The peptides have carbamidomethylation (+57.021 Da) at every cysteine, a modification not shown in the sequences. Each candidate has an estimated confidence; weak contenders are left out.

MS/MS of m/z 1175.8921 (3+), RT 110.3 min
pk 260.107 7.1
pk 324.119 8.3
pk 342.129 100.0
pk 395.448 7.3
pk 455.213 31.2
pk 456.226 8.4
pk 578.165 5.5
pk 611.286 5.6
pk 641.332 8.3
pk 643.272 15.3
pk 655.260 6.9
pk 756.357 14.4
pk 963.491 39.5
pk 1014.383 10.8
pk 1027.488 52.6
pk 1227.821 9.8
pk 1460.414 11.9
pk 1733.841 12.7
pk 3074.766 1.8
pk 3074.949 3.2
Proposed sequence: DPEIMGIMSDPVMQAILQQAQSDPAALSEHM(+15.99)R, weak
Precursor neutral mass: 3524.654 Da
Peaks accounted for:
  1027.488 y9
  342.129 b3
  455.213 b4
  643.272 b6
  756.357 b7
  611.286 y5-CH4SO
  963.491 y9-CH4SO
  1733.841 y16-CH4SO
  324.119 b3-H2O
  260.107 internal-MQ
  456.226 internal-PVMQ
  641.332 internal-PEIMGI

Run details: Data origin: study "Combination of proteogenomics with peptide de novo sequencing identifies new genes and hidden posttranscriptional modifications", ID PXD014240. Sampled organism(s): Sordaria macrospora. Sample details: strain: R19027 (wild type); genotype: wild type; genome: PRJNA391581; material: mycelium; time: 7 days; medium: BMM liquid medium; method: trypsin digestion, pH 8. Digested with trypsin.